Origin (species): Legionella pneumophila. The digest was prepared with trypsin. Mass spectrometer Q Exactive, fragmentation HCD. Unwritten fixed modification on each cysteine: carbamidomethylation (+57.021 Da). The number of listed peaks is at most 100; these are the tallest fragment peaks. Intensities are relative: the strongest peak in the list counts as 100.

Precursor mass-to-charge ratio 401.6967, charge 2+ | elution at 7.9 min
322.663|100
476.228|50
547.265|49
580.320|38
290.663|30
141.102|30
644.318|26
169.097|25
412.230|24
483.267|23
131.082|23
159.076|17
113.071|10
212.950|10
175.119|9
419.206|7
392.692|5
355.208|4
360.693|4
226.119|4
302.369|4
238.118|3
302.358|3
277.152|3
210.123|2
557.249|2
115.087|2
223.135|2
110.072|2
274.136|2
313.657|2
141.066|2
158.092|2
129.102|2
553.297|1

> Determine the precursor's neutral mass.
The m/z less the proton mass (1.00728), all multiplied by 2, is 801.379 Da.

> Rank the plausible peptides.
* GTPAGPM(ox)R, probability 99%

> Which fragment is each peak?
| m/z | ion |
|---|---|
| 131.082 | a2 |
| 141.066 | b2-H2O |
| 141.102 | PA-CO internal |
| 158.092 | y1-NH3 |
| 159.076 | b2 |
| 169.097 | PA internal |
| 175.119 | y1 |
| 226.119 | PAG internal |
| 238.118 | b3-H2O |
| 274.136 | y5(2+) |
| 290.663 | y6-CH4SO(2+) |
| 322.663 | y6(2+) |
| 355.208 | y3-CH4SO |
| 392.692 | precursor-H2O(2+) |
| 412.230 | y4-CH4SO |
| 419.206 | y3 |
| 476.228 | y4 |
| 483.267 | y5-CH4SO |
| 547.265 | y5 |
| 580.320 | y6-CH4SO |
| 644.318 | y6 |